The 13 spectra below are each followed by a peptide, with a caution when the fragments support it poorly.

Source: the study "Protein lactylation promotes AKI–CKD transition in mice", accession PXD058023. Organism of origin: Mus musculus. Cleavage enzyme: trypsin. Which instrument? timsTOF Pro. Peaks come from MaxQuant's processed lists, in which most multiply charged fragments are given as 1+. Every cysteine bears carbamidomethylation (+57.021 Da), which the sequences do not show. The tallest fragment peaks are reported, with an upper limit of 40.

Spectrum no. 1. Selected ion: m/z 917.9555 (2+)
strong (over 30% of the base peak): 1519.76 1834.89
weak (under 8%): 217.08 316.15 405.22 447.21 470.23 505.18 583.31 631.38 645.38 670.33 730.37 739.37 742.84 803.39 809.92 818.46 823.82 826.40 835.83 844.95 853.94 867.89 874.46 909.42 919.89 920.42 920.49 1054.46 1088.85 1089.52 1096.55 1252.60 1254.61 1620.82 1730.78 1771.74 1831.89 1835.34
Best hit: SEVPGIFCAGADLK[hydroxyisobutyryl]ER - 0.85; else something else - 0.15
Modifications: hydroxyisobutyrylation on K14
Chemical formula: C79H127N21O27S
Matched intensity: 75%
From protein: Methylglutaconyl-CoA hydratase, mitochondrial (Auh, Q9JLZ3)
Peak identities:
217.08	b2
316.15	b3
470.23	b5
583.31	b6
631.38	y4
730.37	b7
809.92	y14(2+)
874.46	y7
1089.52	b11
1252.60	y10
1519.76	y13
1834.89	parent

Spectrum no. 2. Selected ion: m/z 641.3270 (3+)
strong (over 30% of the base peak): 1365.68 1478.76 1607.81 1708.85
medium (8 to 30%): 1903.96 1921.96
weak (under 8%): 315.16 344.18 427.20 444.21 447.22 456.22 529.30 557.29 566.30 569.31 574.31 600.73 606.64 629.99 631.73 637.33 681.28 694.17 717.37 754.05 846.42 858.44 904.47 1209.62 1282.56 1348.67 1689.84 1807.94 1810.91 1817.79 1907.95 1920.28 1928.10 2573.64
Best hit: unidentified

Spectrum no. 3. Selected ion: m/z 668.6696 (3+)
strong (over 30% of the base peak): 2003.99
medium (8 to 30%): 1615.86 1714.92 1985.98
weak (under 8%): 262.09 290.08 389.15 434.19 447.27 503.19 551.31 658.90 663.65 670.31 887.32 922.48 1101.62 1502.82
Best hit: CEVNGEK[hydroxyisobutyryl]AHPLFTFLR - 0.40; else something else - 0.60
Peak identities:
262.09	a2
290.08	b2
389.15	b3
447.27	y7(2+)
503.19	b4
551.31	y9(2+)
922.48	y15(2+)
1101.62	y9
1615.86	y13
1714.92	y14
2003.99	parent

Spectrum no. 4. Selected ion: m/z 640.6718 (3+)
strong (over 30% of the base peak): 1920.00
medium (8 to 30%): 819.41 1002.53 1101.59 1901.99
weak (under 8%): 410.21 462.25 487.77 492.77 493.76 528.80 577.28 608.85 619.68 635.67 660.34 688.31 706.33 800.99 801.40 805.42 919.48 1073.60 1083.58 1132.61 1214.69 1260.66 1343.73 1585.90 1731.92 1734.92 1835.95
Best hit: STM[Oxidation]KPVQK[hydroxyisobutyryl]VLEDSDLK - 0.90
Modifications: oxidation on M3 and hydroxyisobutyrylation on K8
Chemical formula: C82H142N20O30S
Matched intensity: 86%
From protein: Endoplasmic reticulum chaperone BiP (Hspa5, P20029)
Peak identities:
410.21	y7(2+)
462.25	y4
577.28	y5
660.34	b6
688.31	y6-18
706.33	y6
801.40	y7-18
819.41	y7
1002.53	b8
1073.60	a9
1083.58	b9-18
1101.59	b9
1132.61	y9
1214.69	b10
1260.66	y10
1343.73	b11
1731.92	y14
1920.00	parent

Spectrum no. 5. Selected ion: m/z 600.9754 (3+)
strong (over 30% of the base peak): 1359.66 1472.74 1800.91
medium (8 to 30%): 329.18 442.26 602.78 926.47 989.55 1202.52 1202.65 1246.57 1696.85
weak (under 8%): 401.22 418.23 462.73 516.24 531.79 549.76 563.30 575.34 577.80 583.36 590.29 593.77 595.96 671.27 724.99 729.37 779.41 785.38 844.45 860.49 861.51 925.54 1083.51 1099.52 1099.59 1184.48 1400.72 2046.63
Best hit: NK[hydroxyisobutyryl]ILYESTHLDPER - 0.40; else something else - 0.60
Peak identities:
329.18	b2
401.22	y3
442.26	b3
516.24	y4
577.80	b9-18(2+)
1083.51	y9
1246.57	y10
1359.66	y11
1400.72	b11
1472.74	y12
1800.91	parent

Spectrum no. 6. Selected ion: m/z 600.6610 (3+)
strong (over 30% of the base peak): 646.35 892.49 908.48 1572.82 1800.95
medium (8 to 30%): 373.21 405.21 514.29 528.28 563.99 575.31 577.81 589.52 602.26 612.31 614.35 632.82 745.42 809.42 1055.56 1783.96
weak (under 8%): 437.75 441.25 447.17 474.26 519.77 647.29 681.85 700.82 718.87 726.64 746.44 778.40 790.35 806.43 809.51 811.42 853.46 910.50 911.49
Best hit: THQLDK[hydroxyisobutyryl]VFVATDAIR - 0.40; else something else - 0.60
Peak identities:
373.21	y7(2+)
405.21	b6(2+)
437.75	y8-18(2+)
474.26	y4
519.77	b8-17(2+)
528.28	b8(2+)
575.31	y5
577.81	b9(2+)
646.35	y6
745.42	y7
809.42	b6
892.49	y8
908.48	b7
1055.56	b8

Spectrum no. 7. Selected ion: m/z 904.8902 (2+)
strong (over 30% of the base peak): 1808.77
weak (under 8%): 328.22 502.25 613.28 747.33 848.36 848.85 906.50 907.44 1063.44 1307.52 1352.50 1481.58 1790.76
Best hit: LK[hydroxyisobutyryl]ECEDTSEEPEEK - 0.40; else something else - 0.60
Peak identities:
328.22	b2
502.25	y4
613.28	y5-18
1063.44	y9
1307.52	b10
1352.50	y11

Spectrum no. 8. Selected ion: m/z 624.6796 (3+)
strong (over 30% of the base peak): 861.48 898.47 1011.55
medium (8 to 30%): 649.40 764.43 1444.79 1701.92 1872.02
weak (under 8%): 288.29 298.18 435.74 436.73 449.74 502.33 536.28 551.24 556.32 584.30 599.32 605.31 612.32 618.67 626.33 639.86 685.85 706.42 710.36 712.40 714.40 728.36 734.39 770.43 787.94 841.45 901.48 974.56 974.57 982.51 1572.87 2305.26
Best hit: GIEKPPFELPDFIK[hydroxyisobutyryl]R - 0.90
Modifications: hydroxyisobutyrylation on K14
Chemical formula: C89H138N20O24
Matched intensity: 86%
From protein: Splicing factor 3B subunit 2 (Sf3b2, Q3UJB0)
Peak identities:
449.74	b8(2+)
502.33	y3
612.32	b11(2+)
618.67	parent-18(3+)
649.40	y4
685.85	b12(2+)
764.43	y5
861.48	y6
898.47	b8
974.56	y7
1011.55	b9
1444.79	y11
1572.87	y12
1701.92	y13
1872.02	parent

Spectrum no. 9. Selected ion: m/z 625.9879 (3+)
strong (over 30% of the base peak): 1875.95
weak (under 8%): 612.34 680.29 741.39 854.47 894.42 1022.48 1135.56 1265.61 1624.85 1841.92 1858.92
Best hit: HNHYQK[hydroxyisobutyryl]QLEISHQK - 0.40; else something else - 0.60
Peak identities:
612.34	y5
680.29	b5
741.39	y6
854.47	y7
894.42	b6
1022.48	b7
1135.56	b8
1624.85	y12
1875.95	parent

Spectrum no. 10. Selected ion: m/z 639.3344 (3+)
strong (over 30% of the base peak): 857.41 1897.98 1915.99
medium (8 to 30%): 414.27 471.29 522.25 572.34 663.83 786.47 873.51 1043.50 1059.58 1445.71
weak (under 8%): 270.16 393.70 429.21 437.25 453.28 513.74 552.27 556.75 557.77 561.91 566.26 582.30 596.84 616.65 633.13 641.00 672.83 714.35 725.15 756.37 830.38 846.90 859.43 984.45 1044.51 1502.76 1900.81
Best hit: EFHTTGLAWSK[hydroxyisobutyryl]TGPVAK - 0.40; else something else - 0.60
Peak identities:
414.27	y4
429.21	b8(2+)
437.25	y8(2+)
471.29	y5
522.25	b9(2+)
572.34	y6
663.83	b11-18(2+)
672.83	b11(2+)
714.35	b12-18(2+)
786.47	y7
857.41	b8
873.51	y8
1043.50	b9
1059.58	y9
1445.71	b12
1915.99	parent

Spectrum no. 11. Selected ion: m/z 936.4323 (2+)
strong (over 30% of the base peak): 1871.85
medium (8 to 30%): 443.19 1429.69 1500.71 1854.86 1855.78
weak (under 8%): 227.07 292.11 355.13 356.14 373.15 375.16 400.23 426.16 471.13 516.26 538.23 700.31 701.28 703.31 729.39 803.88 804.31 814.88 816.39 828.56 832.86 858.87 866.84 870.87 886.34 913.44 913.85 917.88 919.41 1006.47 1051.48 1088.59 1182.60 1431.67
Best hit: DQQAPYYNYK[hydroxyisobutyryl]DPAGR - 0.35; else something else - 0.65
Peak identities:
400.23	y4
426.16	b4-17
443.19	b4
538.23	int. PYYN
703.31	b6
729.39	y6
814.88	y13(2+)
1429.69	y11
1500.71	y12
1871.85	parent

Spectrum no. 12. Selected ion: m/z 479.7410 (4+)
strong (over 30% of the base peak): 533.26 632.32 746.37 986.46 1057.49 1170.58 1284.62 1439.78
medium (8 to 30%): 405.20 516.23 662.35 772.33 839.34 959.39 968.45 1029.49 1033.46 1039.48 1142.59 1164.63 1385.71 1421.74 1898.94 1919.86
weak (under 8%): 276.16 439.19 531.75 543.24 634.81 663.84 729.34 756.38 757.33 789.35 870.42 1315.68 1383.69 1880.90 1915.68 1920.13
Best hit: KHEDFDK[hydroxyisobutyryl]AINVQEEK - 0.90
Modifications: hydroxyisobutyrylation on K7
Chemical formula: C83H130N22O30
Matched intensity: 70%
From protein: Spectrin alpha chain, non-erythrocytic 1 (Sptan1, P16546)
Peak identities:
276.16	y2
405.20	y3
516.23	y4-17
533.26	y4
632.32	y5
729.34	y6-17
746.37	y6
756.38	b12(2+)
772.33	b6
968.45	b7-18
986.46	b7
1029.49	a8
1039.48	b8-18
1057.49	b8
1142.59	a9
1170.58	b9
1284.62	b10
1383.69	b11

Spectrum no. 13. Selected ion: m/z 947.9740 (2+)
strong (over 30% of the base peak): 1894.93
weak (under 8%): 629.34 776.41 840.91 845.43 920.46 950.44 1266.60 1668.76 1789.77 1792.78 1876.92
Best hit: IIGGSM[Oxidation]DAK[hydroxyisobutyryl]GSFPWQAK - 0.35; else something else - 0.65
Peak identities:
629.34	y5
776.41	y6
845.43	y7-18
920.46	y8
1266.60	b12
1668.76	y15
1894.93	parent